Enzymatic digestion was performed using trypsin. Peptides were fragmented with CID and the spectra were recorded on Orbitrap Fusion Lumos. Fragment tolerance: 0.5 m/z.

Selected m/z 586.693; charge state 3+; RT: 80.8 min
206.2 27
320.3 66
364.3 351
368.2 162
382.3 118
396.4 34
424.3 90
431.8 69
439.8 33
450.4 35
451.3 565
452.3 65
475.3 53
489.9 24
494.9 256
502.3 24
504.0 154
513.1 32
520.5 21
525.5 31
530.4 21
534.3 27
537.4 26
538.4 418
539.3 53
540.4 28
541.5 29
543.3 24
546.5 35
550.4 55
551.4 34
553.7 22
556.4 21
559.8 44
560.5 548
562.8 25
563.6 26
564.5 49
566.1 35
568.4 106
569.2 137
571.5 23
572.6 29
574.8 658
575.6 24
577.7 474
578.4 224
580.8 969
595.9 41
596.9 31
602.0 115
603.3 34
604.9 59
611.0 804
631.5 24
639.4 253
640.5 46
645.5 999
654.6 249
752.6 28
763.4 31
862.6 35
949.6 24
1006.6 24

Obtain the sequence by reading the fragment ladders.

The neutral mass is 1757.057 Da for the 3+ precursor at m/z 586.693.

The y-ion series, read from the C-terminus, with a start of 19.018 (water plus a proton):
y1 451.3: +432.3 = K(+304.21)
y2 538.4: +87.1 = S
y3 639.4: +101.0 = T
y4 752.6: +113.2 = L/I
MH+ exceeds the last y ion by 1005.5, corresponding to an open gap

b series, read from the N-terminus, starting from a proton (1.007):
b? 763.4: +762.4 = an open gap
b? 862.6: +99.2 = V
b? 949.6: +87.0 = S
b? 1006.6: +57.0 = G

Together the steps give [762.4]VSGLTSK[TMTpro], with each open stretch written as its mass. L = Leu or Ile.

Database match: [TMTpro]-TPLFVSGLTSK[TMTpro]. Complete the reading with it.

762.4 Da is [TMTpro]-TPLF, whose residues add up to 762.460.
The peptide's calculated mass is 1757.058 Da.

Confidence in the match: high, 99%
Marked peaks: b4++ = 382.3; y1 = 451.3; y1 M+1 = 452.3; b7-H2O++ = 494.9; b7++ = 504.0; y2 = 538.4; y2 M+1 = 539.3; b8++ = 560.5; precursor-H2O+++ = 580.8; b9-H2O++ = 602.0; b9++ = 611.0; y3 = 639.4; y3 M+1 = 640.5; b10-H2O++ = 645.5; b10++ = 654.6; y4 = 752.6; b4 = 763.4; b5 = 862.6; b6 = 949.6; b7 = 1006.6